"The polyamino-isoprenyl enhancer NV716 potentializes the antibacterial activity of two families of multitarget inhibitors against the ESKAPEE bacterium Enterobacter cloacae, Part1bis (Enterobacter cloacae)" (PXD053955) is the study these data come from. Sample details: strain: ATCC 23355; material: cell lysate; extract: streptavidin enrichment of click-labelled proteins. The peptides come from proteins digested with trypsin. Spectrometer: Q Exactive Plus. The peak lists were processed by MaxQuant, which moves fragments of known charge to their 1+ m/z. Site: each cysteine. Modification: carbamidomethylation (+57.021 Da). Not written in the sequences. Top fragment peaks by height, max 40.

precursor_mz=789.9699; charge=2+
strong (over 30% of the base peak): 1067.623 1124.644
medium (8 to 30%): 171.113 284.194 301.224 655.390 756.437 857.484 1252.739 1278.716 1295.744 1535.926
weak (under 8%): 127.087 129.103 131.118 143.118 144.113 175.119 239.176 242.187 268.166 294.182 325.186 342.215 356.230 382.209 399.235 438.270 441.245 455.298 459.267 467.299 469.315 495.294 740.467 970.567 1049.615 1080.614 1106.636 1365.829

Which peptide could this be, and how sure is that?
VAIK(carb)GPLTTPVGGGIR
Confidence in the match: 90%

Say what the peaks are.
y1 = 175.119, y5 = 459.267, y7 = 655.390, y8 = 756.437, y9 = 857.484, y10 = 970.567, y11 = 1067.623, y12 = 1124.644, y13 = 1295.744, b2 = 171.113, b3 = 284.194, b4 = 455.298, y11-H2O = 1049.615, y12-H2O = 1106.636, y13-NH3 = 1278.716, b4-NH3 = 438.270, b5-NH3 = 495.294, a2 = 143.118, int(GPL) = 268.166, int(IK(carb)G) = 342.215, int(AIK(carb)) = 356.230

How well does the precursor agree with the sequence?
The mass error is 0.0 ppm, as the calculated m/z is 789.9699.

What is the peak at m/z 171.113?
m/z 171.113 corresponds to b2, i.e. the first 2 residues (VA), charge 1+.